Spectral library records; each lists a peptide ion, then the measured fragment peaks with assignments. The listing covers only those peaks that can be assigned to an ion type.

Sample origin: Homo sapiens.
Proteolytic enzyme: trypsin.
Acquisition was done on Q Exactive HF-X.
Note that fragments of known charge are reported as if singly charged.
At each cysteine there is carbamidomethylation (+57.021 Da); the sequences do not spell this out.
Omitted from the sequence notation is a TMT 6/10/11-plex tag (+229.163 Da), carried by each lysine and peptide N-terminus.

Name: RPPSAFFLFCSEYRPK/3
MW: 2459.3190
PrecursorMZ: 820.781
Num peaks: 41
112.087 46 immonium R-NH3
120.081 275 immonium F
133.043 72 immonium C(cam)
136.076 155 immonium Y
230.171 659 whole tag
256.131 57 PSA internal
282.146 45 PPS internal
353.183 60 PPSA internal
376.277 136 y1
386.273 463 b1
473.330 419 y2
500.252 44 PPSAF internal
612.405 58 y3-NH3
647.322 37 PPSAFF internal
721.421 41 b5-NH3
738.448 37 b5
775.470 40 y4-NH3
792.495 282 y4
857.522 57 a6
868.491 41 b6-NH3
885.517 122 b6
991.543 37 y6-NH3
1004.591 143 a7
1008.571 71 y6
1015.562 39 b7-NH3
1032.586 209 b7
1117.675 92 a8
1145.671 155 b8
1264.743 53 a9
1292.740 83 b9
1315.670 176 y8
1428.756 100 y9
1575.825 81 y10
1640.848 48 a12
1668.845 79 b12
1722.887 52 y11
1970.985 44 b14-NH3
1978.013 145 y14
1988.011 45 b14
2075.069 355 y15
2460.333 999 prec
ID confidence: 99%

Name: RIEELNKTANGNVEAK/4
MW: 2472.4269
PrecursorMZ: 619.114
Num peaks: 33
102.055 45 immonium E
230.171 406 whole tag
376.277 371 y1
447.314 481 y2
558.347 119 y3-H2O
576.357 436 y3
628.400 70 b3
675.427 95 y4
729.447 59 a4
740.420 37 b4-NH3
757.442 51 b4
870.530 26 b5
984.570 34 b6
1313.836 66 a7
1324.808 35 b7-NH3
1341.831 80 b7
1414.881 93 a8
1425.853 33 b8-NH3
1442.880 107 b8
1485.921 79 a9
1513.913 129 b9
1610.934 44 b10-NH3
1627.959 327 b10
1656.984 67 a11
1667.953 27 b11-NH3
1684.980 319 b11
1771.028 249 a12
1781.997 250 b12-NH3
1799.022 999 b12
1870.098 78 a13
1881.072 29 b13-NH3
1898.094 54 b13
2010.111 42 b14-NH3
ID confidence: 99%

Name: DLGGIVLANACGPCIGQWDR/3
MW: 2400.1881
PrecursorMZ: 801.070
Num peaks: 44
101.071 30 immonium Q
133.043 119 immonium C(cam)
155.082 46 GP internal
157.134 35 LA-CO internal
158.093 88 y1-NH3
159.092 72 immonium W
175.120 404 y1
185.129 53 LA internal
185.166 33 IV-CO internal
186.088 169 AN internal
213.161 36 IV internal
230.097 59 PC-CO internal
230.171 292 whole tag
257.126 73 ANA internal
258.092 142 PC internal
273.119 49 y2-NH3
290.147 75 y2
299.173 61 LAN internal
315.113 164 CGP internal
345.198 108 b1
370.210 34 LANA internal
371.175 31 PCI internal
458.283 57 b2
459.201 34 y3-NH3
476.227 81 y3
515.304 57 b3
572.326 437 b4
604.286 30 y4
657.416 237 a5
661.308 293 y5
685.411 950 b5
756.485 48 a6
774.392 106 y6
784.480 999 b6
897.564 246 b7
934.424 70 y7
968.602 104 b8
1031.477 205 y8
1082.646 42 b9
1088.499 248 y9
1153.682 106 b10
1248.528 168 y10
1319.566 55 y11
1433.610 59 y12
ID confidence: 99%